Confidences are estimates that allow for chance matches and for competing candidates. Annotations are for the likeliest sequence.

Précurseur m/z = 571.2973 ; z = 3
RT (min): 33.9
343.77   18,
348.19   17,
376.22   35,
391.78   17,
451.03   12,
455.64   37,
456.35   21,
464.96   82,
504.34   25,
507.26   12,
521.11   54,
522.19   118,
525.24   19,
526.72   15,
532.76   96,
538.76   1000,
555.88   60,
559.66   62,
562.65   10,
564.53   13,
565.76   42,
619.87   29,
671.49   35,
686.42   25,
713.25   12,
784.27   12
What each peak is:
* 376.22 = y_1 +K(tmt)
* 504.34 = y_2 +Q
* 464.96 = b_7^2
* 521.11 = b_8^2 +L
* 686.42 = y_4-H3PO4
* 455.64 = b_7-H2O^2
* 555.88 = b_9-H3PO4^2
* 619.87 = b_10-H3PO4^2
* 538.76 = precursor-H3PO4^3
Candidates, best first: {"(tmt)-ASHSTSQLS(ph)QK(tmt)": "95%"}
Calculated mass: 1710.8708 Da
Mass error: -0.4 ppm
Cleavages seen: 4 of 10
Protein match: WD repeat-containing protein 37 (Wdr37, Q8CBE3)
Protein's organism: Mus musculus
Neutral mass: 1710.870 Da
Order taken from the database: A1-Q7

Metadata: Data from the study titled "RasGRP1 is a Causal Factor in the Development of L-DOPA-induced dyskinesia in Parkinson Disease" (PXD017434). This sample is of Mus musculus origin. Conditions of this sample: material: striatum; treatment: L-DOPA; extract: phosphopeptide enrichment (Fe-NTA). The protease here was trypsin. The spectra come from Orbitrap Fusion, and fragmentation was by CID. Fragment tolerance: 0.5 m/z.